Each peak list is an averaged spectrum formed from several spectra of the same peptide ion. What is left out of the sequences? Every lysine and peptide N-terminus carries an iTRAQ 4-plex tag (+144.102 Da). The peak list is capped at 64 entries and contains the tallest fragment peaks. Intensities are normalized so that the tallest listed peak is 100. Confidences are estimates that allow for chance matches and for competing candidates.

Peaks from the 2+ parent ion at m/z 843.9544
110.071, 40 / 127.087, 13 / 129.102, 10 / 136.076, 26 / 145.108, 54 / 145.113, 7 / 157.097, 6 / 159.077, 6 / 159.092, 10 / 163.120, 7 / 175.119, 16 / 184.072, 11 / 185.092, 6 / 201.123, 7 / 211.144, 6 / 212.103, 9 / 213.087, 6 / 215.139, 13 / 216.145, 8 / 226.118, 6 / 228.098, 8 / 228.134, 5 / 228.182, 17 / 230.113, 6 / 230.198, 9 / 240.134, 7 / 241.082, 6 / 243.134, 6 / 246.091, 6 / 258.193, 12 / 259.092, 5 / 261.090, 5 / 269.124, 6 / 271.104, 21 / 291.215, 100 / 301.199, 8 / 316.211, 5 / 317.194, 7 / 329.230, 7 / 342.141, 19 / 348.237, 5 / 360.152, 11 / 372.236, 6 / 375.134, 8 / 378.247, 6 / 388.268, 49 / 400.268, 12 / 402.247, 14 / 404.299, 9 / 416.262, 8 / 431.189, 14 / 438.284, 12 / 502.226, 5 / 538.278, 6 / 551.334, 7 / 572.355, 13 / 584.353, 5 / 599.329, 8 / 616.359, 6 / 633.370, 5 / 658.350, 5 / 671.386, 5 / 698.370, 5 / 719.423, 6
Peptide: IM(ox)ETFSVFPSPK
Confidence: fairly high
Mods: oxidation on M2
From protein: Tubulin beta chain (PF10_0084, Q7KQL5)
Matched peaks: 291.215 = y1+ +K | 388.268 = y2+ +P | 572.355 = y4+ +PS | 719.423 = y5+ +F | 258.193 = b1+ +I | 230.198 = a1+ | 145.108 = intact tag

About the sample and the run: Sample: Plasmodium falciparum. For these spectra the fragmentation method was HCD.